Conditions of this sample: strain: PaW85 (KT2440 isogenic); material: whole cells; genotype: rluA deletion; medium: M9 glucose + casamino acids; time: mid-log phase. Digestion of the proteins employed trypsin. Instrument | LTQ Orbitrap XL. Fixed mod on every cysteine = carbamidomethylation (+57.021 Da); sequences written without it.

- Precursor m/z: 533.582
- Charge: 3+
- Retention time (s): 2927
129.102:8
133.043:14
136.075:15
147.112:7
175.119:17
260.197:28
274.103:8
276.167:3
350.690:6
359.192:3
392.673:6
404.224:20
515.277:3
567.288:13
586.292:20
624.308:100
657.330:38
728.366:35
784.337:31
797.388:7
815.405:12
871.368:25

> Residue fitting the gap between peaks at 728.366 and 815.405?
The match is serine (S): gap 87.039, residue mass 87.032.

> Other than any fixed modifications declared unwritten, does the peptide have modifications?
No.

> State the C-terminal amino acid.
R = arginine.

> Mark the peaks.
y1 at 175.119 | y2 at 276.167 | y3 at 404.224 | y4 at 567.288 | y5 at 624.308 | y6 at 784.337 | y6 2+ at 392.673 | y7 at 871.368 | b6 at 586.292 | b7 at 657.330 | b8 at 728.366 | b9 at 815.405 | b9-H2O at 797.388 | imm(C(cam)) at 133.043 | imm(Y) at 136.075

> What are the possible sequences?
SGGRIDAASCGYQTR (99%)

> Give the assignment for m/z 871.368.
m/z 871.368 is due to y7, that is, the last 7 residues (SCGYQTR), charge 1+.

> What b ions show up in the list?
b6, b7, b8 and b9.

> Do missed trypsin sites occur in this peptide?
1: after R4.

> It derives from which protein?
Endonuclease I (endA, Q88HI2), residues 61 to 75.